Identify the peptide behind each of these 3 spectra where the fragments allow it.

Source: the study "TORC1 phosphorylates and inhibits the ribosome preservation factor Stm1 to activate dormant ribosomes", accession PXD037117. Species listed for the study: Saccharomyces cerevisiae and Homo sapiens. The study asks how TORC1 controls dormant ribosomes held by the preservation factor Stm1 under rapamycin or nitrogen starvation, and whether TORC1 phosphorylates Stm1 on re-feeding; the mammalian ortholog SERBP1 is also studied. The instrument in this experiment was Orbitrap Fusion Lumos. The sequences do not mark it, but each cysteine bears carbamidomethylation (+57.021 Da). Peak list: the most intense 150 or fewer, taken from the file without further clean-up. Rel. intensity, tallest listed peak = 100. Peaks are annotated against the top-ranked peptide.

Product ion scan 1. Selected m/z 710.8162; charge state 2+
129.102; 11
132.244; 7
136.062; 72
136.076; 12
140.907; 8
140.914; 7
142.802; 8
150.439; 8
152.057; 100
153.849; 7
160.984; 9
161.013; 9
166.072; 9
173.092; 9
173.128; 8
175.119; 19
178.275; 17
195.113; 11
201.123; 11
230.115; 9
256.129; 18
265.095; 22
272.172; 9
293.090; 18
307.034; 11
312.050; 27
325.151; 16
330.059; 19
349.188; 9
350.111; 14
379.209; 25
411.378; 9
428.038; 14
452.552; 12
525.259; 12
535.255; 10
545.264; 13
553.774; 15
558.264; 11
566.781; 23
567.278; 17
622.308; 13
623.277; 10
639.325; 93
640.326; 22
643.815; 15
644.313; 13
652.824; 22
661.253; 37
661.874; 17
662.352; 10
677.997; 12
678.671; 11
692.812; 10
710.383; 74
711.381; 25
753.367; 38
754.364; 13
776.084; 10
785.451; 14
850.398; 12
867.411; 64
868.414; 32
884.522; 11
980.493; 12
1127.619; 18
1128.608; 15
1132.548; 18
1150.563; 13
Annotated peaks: {"639.325": "y(5)", "867.411": "y(7)", "753.367": "y(6)", "868.414": "y(7) M+1", "379.209": "y(3)", "640.326": "y(5) M+1", "175.119": "y(1)", "256.129": "b(3)-H2O", "1150.563": "y(10)-H3PO4", "754.364": "y(6) M+1", "980.493": "y(8)", "136.076": "Y immonium", "173.092": "b(2)"}
Shortlist: {"ATTS(ph)LNNPYGFR": "moderate", "ATT(ph)SLNNPYGFR": "very weak"}

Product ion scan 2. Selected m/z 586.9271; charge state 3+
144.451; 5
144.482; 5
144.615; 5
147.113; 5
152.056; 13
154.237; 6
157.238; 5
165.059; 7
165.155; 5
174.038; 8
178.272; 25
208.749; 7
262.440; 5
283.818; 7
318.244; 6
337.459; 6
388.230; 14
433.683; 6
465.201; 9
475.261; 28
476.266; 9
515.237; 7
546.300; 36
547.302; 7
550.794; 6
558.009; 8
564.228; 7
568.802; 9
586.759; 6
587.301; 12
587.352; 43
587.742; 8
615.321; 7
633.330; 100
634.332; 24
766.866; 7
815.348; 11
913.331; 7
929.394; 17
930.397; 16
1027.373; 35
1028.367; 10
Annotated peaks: nothing assigned
Shortlist: not identified

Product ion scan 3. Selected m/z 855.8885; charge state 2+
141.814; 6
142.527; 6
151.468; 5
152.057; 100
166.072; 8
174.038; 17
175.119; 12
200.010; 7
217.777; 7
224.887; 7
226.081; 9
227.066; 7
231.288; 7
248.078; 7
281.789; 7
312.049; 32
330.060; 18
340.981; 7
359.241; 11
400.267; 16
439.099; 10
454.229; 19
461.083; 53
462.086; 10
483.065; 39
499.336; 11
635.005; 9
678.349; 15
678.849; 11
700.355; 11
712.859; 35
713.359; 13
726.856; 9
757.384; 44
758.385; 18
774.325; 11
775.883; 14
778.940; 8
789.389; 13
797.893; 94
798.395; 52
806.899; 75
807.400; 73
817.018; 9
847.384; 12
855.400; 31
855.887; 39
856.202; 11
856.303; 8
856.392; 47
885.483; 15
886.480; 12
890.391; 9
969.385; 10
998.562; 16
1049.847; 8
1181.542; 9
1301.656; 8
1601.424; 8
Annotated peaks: {"806.899": "p-H3PO4++", "807.400": "p-H3PO4++ M+1", "856.392": "p++ M+1", "757.384": "y(7)", "855.887": "p++", "712.859": "y(13)-H3PO4++", "758.385": "y(7) M+1", "998.562": "y(9)", "678.349": "y(12)++", "885.483": "y(8)", "713.359": "y(13)-H3PO4++ M+1", "175.119": "y(1)", "847.384": "p-NH3++", "886.480": "y(8) M+1", "678.849": "y(12)++ M+1", "359.241": "y(3)"}
Shortlist: {"TSS(ph)NNELKGPEDLAR": "moderate", "T(ph)SSNNELKGPEDLAR": "very weak", "TS(ph)SNNELKGPEDLAR": "very weak"}